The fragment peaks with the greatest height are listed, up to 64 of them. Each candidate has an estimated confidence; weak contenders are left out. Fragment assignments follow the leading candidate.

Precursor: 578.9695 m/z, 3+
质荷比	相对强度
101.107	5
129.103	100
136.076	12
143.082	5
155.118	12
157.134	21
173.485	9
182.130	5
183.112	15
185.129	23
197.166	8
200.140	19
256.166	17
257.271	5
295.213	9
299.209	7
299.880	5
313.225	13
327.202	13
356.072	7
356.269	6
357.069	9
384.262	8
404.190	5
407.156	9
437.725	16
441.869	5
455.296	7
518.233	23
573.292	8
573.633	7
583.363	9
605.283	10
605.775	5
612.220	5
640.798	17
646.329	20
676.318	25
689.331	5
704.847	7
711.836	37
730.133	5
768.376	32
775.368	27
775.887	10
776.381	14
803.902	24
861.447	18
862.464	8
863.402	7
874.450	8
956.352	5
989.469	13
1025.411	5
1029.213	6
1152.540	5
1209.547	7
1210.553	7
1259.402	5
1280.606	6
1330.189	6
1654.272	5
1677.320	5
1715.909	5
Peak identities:
y3+ 404.190
y4+ 518.233
y5+ 646.329
y6+ 775.368
y7+ 874.450
y7++ 437.725
y8+ 989.469
y9+ 1152.540
y10+ 1209.547
y10++ 605.283
y11+ 1280.606
y11++ 640.798
y12++ 676.318
y13++ 711.836
y14++ 768.376
y15++ 803.902
b2+ 200.140
b3+ 313.225
b4+ 384.262
b5+ 455.296
b7+ 583.363
b9+ 861.447
b2-H2O+ 182.130
b2-NH3+ 183.112
b3-H2O+ 295.213
a1+ 101.107
a4+ 356.269
precursor-NH3+++ 573.292
AA internal 143.082
AL-CO internal 157.134
AL internal 185.129
ALA internal 256.166
ALAA internal 327.202
AGYD internal 407.156
immonium Y 136.076
y10+ isotope 1210.553
Peptide call: KALAAAGYDVEKNNS[Formyl]R, fairly confident
Formula: C73H119N23O26
Theoretical neutral mass: 1733.8697 Da
Mass error: +9.8 ppm
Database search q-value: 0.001
Observed mass: 1733.887 Da
Order taken from the database: N14-R16

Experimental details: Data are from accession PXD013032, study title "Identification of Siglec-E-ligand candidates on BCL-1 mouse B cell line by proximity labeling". Source organism: Mus musculus. Sample details: strain: BCL-1; material: B cell line cells; treatment: Siglec-E-Fc bait; extract: streptavidin-enriched biotinylated proteins; fraction: gel area 5. The proteins underwent trypsin digestion. Instrument: Orbitrap Fusion, HCD.